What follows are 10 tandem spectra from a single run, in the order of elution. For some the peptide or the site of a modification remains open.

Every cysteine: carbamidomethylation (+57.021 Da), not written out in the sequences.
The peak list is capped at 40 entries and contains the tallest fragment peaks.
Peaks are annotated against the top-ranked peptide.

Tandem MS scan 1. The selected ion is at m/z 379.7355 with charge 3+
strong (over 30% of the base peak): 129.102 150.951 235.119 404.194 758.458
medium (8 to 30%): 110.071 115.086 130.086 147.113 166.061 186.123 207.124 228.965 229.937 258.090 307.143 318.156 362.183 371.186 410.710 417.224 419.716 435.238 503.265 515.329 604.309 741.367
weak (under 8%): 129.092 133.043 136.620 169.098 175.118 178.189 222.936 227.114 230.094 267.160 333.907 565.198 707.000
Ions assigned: none
Peptide: unassigned
Measured neutral mass: 1136.185 Da

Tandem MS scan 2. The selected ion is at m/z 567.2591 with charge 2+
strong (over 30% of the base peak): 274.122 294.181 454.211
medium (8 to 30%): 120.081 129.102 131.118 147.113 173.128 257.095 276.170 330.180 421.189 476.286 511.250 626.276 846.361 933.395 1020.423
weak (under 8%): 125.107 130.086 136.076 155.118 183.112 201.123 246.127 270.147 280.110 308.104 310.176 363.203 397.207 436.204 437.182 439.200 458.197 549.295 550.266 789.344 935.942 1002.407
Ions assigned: none
Peptide: unidentified
Measured neutral mass: 1132.504 Da

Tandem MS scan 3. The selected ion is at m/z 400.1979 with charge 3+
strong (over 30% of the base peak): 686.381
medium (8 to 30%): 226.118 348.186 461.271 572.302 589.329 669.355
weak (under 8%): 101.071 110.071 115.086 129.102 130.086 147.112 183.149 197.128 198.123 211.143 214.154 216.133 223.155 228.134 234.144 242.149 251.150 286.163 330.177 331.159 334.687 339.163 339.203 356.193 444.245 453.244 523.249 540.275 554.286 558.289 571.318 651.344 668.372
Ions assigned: none
Peptide: no peptide assigned
Measured neutral mass: 1197.572 Da

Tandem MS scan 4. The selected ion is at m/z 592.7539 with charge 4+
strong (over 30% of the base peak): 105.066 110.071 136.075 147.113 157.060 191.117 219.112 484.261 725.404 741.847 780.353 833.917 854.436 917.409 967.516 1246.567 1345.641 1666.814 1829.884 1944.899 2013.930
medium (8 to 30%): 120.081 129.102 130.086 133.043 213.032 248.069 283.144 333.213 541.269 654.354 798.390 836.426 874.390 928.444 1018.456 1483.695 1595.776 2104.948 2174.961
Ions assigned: none
Peptide: no reliable match
Measured neutral mass: 2366.986 Da

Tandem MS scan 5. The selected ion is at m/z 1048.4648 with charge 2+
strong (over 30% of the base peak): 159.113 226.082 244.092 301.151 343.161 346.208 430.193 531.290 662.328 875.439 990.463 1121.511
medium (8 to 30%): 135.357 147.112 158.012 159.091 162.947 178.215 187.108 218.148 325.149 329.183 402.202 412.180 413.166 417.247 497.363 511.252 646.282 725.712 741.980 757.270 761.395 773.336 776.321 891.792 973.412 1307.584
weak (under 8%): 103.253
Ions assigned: none
Peptide: no reliable match
Measured neutral mass: 2094.915 Da

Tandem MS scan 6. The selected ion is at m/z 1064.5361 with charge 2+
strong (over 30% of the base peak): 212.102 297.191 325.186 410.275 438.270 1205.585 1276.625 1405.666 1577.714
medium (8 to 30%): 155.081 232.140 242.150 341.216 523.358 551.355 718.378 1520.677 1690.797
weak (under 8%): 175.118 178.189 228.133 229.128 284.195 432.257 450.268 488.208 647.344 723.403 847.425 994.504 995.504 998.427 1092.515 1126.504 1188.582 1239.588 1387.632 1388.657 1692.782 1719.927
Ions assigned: none
Peptide: unassigned
Measured neutral mass: 2127.058 Da

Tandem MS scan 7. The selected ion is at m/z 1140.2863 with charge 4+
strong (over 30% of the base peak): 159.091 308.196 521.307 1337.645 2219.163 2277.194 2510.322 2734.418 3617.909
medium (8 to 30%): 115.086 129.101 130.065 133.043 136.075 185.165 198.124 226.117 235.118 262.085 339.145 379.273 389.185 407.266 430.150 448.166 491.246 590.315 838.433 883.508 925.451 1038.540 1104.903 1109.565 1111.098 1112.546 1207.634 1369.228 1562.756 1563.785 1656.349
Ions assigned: none
Peptide: not identified
Measured neutral mass: 4557.116 Da

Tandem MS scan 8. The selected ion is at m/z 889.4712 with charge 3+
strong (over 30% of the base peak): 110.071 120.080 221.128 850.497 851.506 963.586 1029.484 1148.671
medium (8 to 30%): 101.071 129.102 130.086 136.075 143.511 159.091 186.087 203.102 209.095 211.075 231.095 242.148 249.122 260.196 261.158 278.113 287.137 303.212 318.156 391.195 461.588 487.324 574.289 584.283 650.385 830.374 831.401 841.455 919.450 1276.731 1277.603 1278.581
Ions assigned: Q immonium 101.07; H immonium 110.07; F immonium 120.08; y1-H2O 129.10; y1-NH3 130.09; Y immonium 136.08; int GQ 186.09; a2 221.13; int QL 242.15; b2 249.12; y2 260.20; int YN 278.11; int SAQ 287.14; int LYN 391.20; y4 487.32; b5 584.28; y5 650.39; y7 850.50; y7 isotope 851.51; y8 963.59; y10 1148.67; y12 1276.73; b11 1277.60
Peptide: TFPTHPYFSAQLGAGQLSLYNILK
Certainty: 90%
Formula: C126H188N30O34; Bonds covered: 10 of 23; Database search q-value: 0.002; Measured neutral mass: 2665.392 Da; Residues whose order the peaks leave open: T1-F2, P3-H5, P6-Q11, G13-A14, G15-Q16, S18-L19, N21-I22, L23-K24

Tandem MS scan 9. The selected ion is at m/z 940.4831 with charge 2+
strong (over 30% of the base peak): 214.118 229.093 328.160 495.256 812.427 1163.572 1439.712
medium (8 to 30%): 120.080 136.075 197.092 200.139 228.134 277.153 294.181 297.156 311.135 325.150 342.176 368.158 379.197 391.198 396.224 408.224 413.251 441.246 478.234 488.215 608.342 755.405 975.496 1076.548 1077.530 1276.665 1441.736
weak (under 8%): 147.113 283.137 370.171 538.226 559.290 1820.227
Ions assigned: none
Peptide: no reliable match
Measured neutral mass: 1878.952 Da

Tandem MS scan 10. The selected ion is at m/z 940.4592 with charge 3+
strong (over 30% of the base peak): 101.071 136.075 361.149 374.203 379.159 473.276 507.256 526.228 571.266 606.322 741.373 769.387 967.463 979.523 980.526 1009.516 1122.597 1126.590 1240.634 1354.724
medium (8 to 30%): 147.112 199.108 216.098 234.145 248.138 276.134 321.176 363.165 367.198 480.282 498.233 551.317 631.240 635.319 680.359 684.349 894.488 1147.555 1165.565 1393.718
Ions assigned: none
Peptide: unidentified
Measured neutral mass: 2818.356 Da

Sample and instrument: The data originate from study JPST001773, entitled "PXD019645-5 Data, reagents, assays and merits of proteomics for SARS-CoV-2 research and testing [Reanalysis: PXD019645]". Deep-scale proteomes of cell line models used in SARS-CoV-2 research (Calu-3, Caco-2, ACE2-transfected A549, Vero E6) and proteome changes upon viral infection of Vero E6 cells, reanalysed here. Digested with trypsin. The mass spectrometer was Orbitrap Fusion Lumos.